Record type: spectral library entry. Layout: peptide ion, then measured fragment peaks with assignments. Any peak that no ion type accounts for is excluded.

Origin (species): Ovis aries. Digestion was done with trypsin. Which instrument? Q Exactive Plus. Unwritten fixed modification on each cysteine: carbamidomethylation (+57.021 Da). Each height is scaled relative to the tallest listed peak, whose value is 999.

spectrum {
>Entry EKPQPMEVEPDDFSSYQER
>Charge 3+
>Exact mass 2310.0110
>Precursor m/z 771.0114
m=175.1189 h=272 y1
m=185.0922 h=97 int PD-CO
m=213.0871 h=202 int PD
m=226.1185 h=257 int PQ
m=229.0994 h=98 int PM
m=235.1074 h=83 int FS
m=240.1344 h=175 b2-H2O
m=304.1613 h=71 y2
m=328.1134 h=480 int PDD
m=358.1428 h=251 int PME
m=432.2184 h=121 y3
m=457.2115 h=160 int PMEV
m=483.2572 h=123 b4
m=583.2540 h=159 int PQPME
m=586.2556 h=157 int PMEVE
m=595.2852 h=252 y4
m=622.2608 h=107 y10++
m=622.7637 h=117 y10++ M+1
m=682.3156 h=667 y5
m=752.3256 h=81 y6-NH3
m=769.3463 h=999 y6
m=822.3821 h=111 b7-H2O
m=840.3922 h=177 b7
m=916.4171 h=537 y7
m=921.4528 h=120 b8-H2O
m=939.4658 h=160 b8
m=1031.4406 h=521 y8
m=1050.4866 h=106 b9-H2O
m=1051.4744 h=69 b9-NH3
m=1068.4974 h=236 b9
m=1146.4691 h=507 y9
m=1225.5175 h=90 y10-H2O
m=1226.5120 h=103 y10-H2O M+1
m=1243.5238 h=777 y10
m=1372.5699 h=75 y11
m=1395.6085 h=71 b12
}
How sure: secure, 99%

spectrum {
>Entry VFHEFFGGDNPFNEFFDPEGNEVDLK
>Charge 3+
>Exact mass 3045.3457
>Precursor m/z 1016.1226
m=216.0979 h=103 int NE-CO
m=226.0822 h=56 int NE-H2O
m=244.0920 h=107 int NE
m=249.1231 h=72 int EF-CO
m=260.1968 h=185 y2
m=277.1178 h=78 int EF
m=359.1703 h=164 int NPF
m=375.2238 h=86 y3
m=384.2020 h=158 b3
m=391.1594 h=62 int FNE
m=414.1765 h=71 int FHE
m=474.2915 h=90 y4
m=488.2115 h=123 int PFNE
m=500.7500 h=96 y9++
m=513.2479 h=180 b4
m=527.2075 h=96 int PEGNE
m=561.2457 h=58 int FHEF
m=603.3324 h=67 y5
m=626.2808 h=106 int PEGNEV
m=660.3137 h=190 b5
m=774.4020 h=227 y7
m=807.3817 h=181 b6
m=864.3958 h=81 b7
m=885.4219 h=70 y8-H2O
m=903.4363 h=72 y8
m=982.4882 h=53 y9-H2O
m=1000.4944 h=999 y9
m=1036.4479 h=181 b9
m=1115.5197 h=296 y10
m=1122.5031 h=77 a10
m=1150.4924 h=577 b10
m=1262.5874 h=236 y11
m=1394.6136 h=78 b12
m=1409.6550 h=132 y12
}
How sure: secure, 99%

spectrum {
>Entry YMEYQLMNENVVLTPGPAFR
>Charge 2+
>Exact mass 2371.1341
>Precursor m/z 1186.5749
m=175.1187 h=110 y1
m=219.1127 h=89 int AF
m=261.0905 h=100 int ME
m=267.1159 h=186 a2
m=292.1289 h=110 int YQ
m=295.1115 h=137 b2
m=403.1606 h=81 int EYQ-H2O
m=405.2117 h=54 int YQL
m=421.1713 h=78 int EYQ
m=424.1534 h=225 b3
m=490.2740 h=54 y4
m=547.2982 h=52 y5
m=552.2132 h=47 int MEYQ
m=627.3245 h=114 y6-NH3
m=644.3506 h=999 y6
m=715.2744 h=50 b5
m=745.3995 h=428 y7
m=828.3572 h=65 b6
m=858.4825 h=302 y8
m=957.5516 h=351 y9
m=1056.6205 h=90 y10
m=1170.6663 h=238 y11
m=1299.7125 h=148 y12
m=1396.7317 h=66 y13-NH3
m=1413.7516 h=384 y13
m=1527.7745 h=61 y14-NH3
m=1544.7926 h=464 y14
m=1657.8748 h=320 y15
m=1768.9196 h=55 y16-NH3
}
How sure: secure, 99%

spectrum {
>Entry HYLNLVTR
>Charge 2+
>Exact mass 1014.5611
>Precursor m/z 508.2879
m=72.0815 h=180 immonium V
m=74.0607 h=103 immonium T
m=86.0969 h=871 immonium L/I
m=87.0558 h=56 immonium N
m=110.0716 h=999 immonium H
m=136.0757 h=294 immonium Y
m=158.0923 h=34 y1-NH3
m=173.1285 h=31 int VT-CO
m=175.1189 h=150 y1
m=183.1126 h=63 int VT-H2O
m=200.1392 h=38 int LN-CO
m=201.1231 h=62 int VT
m=228.1344 h=68 int LN
m=259.1398 h=35 y2-NH3
m=273.1345 h=226 a2
m=301.1292 h=144 b2
m=396.2029 h=49 b3-H2O
m=602.3635 h=57 y5
m=715.4525 h=155 y6
m=878.5074 h=120 y7
}
How sure: secure, 99%